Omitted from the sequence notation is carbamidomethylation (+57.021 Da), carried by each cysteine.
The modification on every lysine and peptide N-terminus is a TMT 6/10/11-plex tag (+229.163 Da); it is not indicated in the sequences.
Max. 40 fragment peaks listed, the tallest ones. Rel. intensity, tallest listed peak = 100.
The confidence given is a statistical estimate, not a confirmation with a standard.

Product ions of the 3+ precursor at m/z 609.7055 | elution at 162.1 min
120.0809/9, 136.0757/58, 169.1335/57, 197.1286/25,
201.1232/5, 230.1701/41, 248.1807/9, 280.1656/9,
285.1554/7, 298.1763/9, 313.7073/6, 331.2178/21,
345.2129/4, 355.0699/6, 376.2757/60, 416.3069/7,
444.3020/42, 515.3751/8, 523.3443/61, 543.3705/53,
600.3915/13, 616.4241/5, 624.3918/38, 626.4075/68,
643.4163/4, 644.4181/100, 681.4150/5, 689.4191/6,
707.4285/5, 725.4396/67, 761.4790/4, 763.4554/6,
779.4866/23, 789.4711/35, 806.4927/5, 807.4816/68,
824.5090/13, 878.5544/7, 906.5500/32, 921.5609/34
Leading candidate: TLVTYVPVTTFK - 99%
Mods: only the fixed ones | Chemical formula: C82[13C]8H145N15[15N]2O22 | Theoretical neutral mass: 1826.0959 Da | Intensity explained: 93% | Bonds covered: 11 of 11 | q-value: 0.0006 | Protein match: Large ribosomal subunit protein eL31 (RPL31, P62899) | Location: 104-115 | Taxon: Homo sapiens
Matched peaks: 120.0809 is imm. F, 136.0757 is imm. Y, 169.1335 is int. VP-28, 197.1286 is int. VP, 201.1232 is int. VT, 230.1701 is intact tag, 280.1656 is int. PVT-18, 298.1763 is int. PVT, 331.2178 is b1, 376.2757 is y1, 416.3069 is a2, 444.3020 is b2, 515.3751 is a3, 523.3443 is y2, 543.3705 is b3, 616.4241 is a4, 624.3918 is y3, 626.4075 is b4-18, 644.4181 is b4, 707.4285 is y4-18, 725.4396 is y4, 779.4866 is a5, 789.4711 is b5-18, 806.4927 is y5-18, 807.4816 is b5, 824.5090 is y5, 878.5544 is a6, 906.5500 is b6, 921.5609 is y6

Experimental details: Organism of origin: Homo sapiens. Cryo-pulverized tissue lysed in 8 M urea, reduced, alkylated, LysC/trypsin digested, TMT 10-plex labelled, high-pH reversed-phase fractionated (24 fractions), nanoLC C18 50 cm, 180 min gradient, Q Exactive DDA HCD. The sample: material: lung tissue; clinical group: never-smoker lung adenocarcinoma without EGFR or ALK alteration; extract: tryptic peptides, high-pH reversed-phase fraction, global proteome; fraction: 4. enzyme=trypsin. The mass spectrometer used was Q Exactive, with HCD as the fragmentation method.